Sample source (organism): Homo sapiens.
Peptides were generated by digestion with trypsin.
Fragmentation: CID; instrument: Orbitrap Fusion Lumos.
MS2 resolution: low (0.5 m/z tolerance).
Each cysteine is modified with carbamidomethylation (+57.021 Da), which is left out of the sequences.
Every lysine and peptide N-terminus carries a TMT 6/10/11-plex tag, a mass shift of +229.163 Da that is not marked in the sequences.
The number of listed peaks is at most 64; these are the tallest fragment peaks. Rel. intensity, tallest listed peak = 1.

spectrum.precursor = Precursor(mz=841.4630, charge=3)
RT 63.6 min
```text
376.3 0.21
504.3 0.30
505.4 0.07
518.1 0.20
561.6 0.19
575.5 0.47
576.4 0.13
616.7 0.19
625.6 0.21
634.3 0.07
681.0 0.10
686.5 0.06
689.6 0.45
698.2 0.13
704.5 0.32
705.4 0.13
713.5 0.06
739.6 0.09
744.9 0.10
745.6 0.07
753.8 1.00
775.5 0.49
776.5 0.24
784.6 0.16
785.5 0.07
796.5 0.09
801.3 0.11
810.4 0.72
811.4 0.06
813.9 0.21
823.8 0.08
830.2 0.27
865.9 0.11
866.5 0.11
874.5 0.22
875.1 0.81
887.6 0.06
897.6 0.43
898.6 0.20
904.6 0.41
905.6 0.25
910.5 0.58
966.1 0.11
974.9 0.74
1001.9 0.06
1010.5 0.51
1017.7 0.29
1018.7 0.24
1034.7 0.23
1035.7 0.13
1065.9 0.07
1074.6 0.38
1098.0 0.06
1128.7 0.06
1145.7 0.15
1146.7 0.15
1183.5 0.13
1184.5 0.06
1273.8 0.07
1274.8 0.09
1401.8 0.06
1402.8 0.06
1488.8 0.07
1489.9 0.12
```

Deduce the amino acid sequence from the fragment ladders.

From precursor m/z 841.4630 and charge 3+, the neutral mass comes to 2521.367 Da.

Series: y; read from: C-terminus; start: water plus a proton (19.018):
y1 376.3: +357.3 = K(+229.16)
y2 504.3: +128.0 = Q
y3 575.5: +71.2 = A
y4 704.5: +129.0 = E
y5 775.5: +71.0 = A
y6 904.6: +129.1 = E
y7 1017.7: +113.1 = L/I
y8 1145.7: +128.0 = Q
y9 1273.8: +128.1 = Q
y10 1401.8: +128.0 = Q
y11 1488.8: +87.0 = S
Interval from the last y ion to the full peptide (MH+): 1033.6 = a gap, left open

Series: b; read from: N-terminus; start: a proton (1.007):
b(n) 713.5: +712.5 = a gap, left open
b(n) 784.6: +71.1 = A
b(n) 897.6: +113.0 = L/I
b(n) 1034.7: +137.1 = H

Putting the steps together: [gap 712.5]ALHSQQQLEAEAQK. This is not a full sequence. Leu and Ile weigh the same, so both are written L.

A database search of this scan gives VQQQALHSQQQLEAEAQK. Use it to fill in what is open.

712.5 = (+229.16)-VQQQ (calculated 712.407)
The whole peptide comes to 2521.365 Da, against 2521.367 measured.

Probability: 99%
Ion assignments: 376.3 = y1; 504.3 = y2; 505.4 = y2 M+1; 518.1 = b7 2+; 561.6 = b8 2+; 575.5 = y3; 576.4 = y3 M+1; 625.6 = b9 2+; 686.5 = y4-H2O; 689.6 = b10 2+ or y16 3+; 704.5 = y4; 705.4 = y4 M+1; 713.5 = b4; 753.8 = b11 2+; 775.5 = y5; 776.5 = y5 M+1; 784.6 = b5; 785.5 = b5 M+1; 810.4 = b12 2+; 813.9 = y12 2+; 874.5 = b13 2+; 887.6 = y6-NH3; 897.6 = b6; 898.6 = b6 M+1; 904.6 = y6; 974.9 = b15 2+; 1010.5 = b16 2+; 1017.7 = y7; 1034.7 = b7; 1035.7 = b7 M+1; 1128.7 = y8-NH3; 1145.7 = y8; 1273.8 = y9; 1401.8 = y10; 1402.8 = y10 M+1; 1488.8 = y11